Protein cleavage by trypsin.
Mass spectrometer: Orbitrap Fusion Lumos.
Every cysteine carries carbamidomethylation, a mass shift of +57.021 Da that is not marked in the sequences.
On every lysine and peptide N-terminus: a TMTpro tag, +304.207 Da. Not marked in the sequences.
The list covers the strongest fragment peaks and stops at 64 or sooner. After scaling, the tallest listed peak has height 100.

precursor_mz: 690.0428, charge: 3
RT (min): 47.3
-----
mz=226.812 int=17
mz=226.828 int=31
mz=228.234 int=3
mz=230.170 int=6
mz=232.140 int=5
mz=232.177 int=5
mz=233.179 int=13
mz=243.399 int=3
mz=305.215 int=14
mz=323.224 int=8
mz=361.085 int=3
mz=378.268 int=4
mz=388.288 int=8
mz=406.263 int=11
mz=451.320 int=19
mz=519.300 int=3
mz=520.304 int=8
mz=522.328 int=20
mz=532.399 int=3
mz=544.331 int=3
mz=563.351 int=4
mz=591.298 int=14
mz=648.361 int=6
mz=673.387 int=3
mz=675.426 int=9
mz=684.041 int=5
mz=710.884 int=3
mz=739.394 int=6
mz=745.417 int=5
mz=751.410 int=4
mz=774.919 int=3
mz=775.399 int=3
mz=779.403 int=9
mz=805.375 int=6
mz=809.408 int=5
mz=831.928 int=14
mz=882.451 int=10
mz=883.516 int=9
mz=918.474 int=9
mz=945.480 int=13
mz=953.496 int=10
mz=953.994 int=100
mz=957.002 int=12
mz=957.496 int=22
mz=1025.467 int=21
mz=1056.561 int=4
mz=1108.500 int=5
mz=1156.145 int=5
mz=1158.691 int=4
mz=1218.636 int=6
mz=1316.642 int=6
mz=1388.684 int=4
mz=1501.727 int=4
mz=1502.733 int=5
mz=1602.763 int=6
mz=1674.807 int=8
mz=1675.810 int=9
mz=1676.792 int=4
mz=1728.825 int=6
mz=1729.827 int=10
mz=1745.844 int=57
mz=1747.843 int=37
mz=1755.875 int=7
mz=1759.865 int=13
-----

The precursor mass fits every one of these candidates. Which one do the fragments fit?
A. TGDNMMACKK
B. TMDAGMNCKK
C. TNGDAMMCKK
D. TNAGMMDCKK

TNAGMMDCKK (D). A count of matched b and y ions gives 6 for A, 7 for B, 8 for C and 13 for D.

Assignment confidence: 99%
Fragment ions:
| m/z | ion |
|---|---|
| 305.22 | tag ion |
| 378.27 | a1 |
| 406.26 | b1 |
| 451.32 | y1 |
| 520.30 | b2 |
| 522.33 | y3 2+ |
| 563.35 | a3 |
| 648.36 | b4 |
| 684.04 | prec-H2O 3+ |
| 710.88 | y6 2+ |
| 739.39 | y7 2+ |
| 751.41 | a5 |
| 774.92 | y8 2+ |
| 779.40 | b5 |
| 809.41 | b9 2+ |
| 831.93 | y9 2+ |
| 1025.47 | b7 |
| 1158.69 | y4 |